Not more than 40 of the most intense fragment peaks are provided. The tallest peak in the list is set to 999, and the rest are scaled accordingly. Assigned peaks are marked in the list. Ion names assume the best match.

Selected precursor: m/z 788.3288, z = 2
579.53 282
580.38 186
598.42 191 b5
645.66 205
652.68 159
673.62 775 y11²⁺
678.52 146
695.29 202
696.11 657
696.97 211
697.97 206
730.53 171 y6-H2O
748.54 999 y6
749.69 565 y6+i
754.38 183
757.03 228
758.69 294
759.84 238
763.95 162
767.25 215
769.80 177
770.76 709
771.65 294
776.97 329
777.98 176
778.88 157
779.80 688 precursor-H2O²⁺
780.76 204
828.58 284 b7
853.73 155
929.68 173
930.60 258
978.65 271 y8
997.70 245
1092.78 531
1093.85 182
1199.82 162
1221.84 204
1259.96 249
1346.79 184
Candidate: TEFGYDDPPEYDK - high
Modified residues: none
Molecular formula: C71H94N14O27
Mass error: +1.1 ppm
Precursor neutral mass: 1574.643 Da
Order not shown by the fragments: T1-E2, F3-Y5, P8-K13

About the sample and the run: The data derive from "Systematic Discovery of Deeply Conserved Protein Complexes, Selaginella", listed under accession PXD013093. Derived from Selaginella moellendorffii. Protein digestion was performed with trypsin. Source instrument: Orbitrap Fusion Lumos. Low-resolution MS/MS; allow 0.5 m/z on fragment masses.